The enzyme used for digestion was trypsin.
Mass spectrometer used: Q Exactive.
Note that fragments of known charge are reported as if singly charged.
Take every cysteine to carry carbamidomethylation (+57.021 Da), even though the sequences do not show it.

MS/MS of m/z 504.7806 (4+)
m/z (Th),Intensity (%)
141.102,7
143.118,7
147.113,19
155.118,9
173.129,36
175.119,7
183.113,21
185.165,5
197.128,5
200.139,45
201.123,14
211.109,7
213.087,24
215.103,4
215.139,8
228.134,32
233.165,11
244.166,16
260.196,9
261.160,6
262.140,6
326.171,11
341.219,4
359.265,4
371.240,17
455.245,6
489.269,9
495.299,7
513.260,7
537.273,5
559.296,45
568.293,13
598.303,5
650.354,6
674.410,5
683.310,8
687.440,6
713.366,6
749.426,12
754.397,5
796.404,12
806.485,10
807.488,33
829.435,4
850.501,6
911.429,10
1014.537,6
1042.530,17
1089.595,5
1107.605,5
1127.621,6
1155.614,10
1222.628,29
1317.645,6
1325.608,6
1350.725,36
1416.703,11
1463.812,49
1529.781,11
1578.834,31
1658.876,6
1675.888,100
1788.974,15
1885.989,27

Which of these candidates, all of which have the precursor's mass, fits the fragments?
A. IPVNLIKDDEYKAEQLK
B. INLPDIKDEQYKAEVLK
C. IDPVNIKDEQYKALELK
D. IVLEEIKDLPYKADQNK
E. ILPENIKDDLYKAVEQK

B

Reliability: 99%
Peak assignments:
* 147.113 = y(1)
* 200.139 = a(2)
* 211.109 = b(2)-NH3
* 213.087 = internal PD
* 228.134 = b(2)
* 260.196 = y(2)
* 326.171 = internal LPD
* 341.219 = b(3)
* 359.265 = y(3)
* 559.296 = y(14)+++
* 687.440 = y(6)
* 850.501 = y(7)
* 1089.595 = y(9)-H2O
* 1107.605 = y(9)
* 1222.628 = y(10)
* 1350.725 = y(11)
* 1463.812 = y(12)
* 1578.834 = y(13)
* 1658.876 = y(14)-NH3
* 1675.888 = y(14)
* 1788.974 = y(15)
* 1885.989 = y(16)-NH3